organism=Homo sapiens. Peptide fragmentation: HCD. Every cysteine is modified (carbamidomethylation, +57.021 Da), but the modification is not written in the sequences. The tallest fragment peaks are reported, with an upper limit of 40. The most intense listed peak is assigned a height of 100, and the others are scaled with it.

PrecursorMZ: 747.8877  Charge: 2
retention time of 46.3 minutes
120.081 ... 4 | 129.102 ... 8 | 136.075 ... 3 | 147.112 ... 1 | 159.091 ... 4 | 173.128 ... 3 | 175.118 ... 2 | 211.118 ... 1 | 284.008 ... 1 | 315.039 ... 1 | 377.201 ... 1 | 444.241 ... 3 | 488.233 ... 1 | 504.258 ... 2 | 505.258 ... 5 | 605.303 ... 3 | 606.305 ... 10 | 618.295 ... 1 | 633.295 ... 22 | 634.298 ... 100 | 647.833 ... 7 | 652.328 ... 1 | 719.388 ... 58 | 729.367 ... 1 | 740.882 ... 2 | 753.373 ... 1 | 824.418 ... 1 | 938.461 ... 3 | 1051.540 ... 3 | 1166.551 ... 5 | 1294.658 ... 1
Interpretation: SIKDLNATFQTEK (99%)
Molecular formula: C65H107N17O23
Mass error: -7.8 ppm
Share of listed intensity explained: 19%
Bond coverage: 10 of 12
Protein match: Arf-GAP with dual PH domain-containing protein 2 (ADAP2, Q9NPF8)
Residues: 179-191
Taxon: Homo sapiens
Neutral mass: 1493.761 Da
Ion assignments: [(147.112, "y1"), (377.201, "y3"), (505.258, "y4"), (652.328, "y5"), (753.373, "y6"), (824.418, "y7"), (938.461, "y8"), (1051.540, "y9"), (1166.551, "y10"), (1294.658, "y11"), (647.833, "y11++"), (444.241, "b4"), (129.102, "y1-H2O"), (488.233, "y4-NH3"), (173.128, "a2"), (120.081, "immonium F")]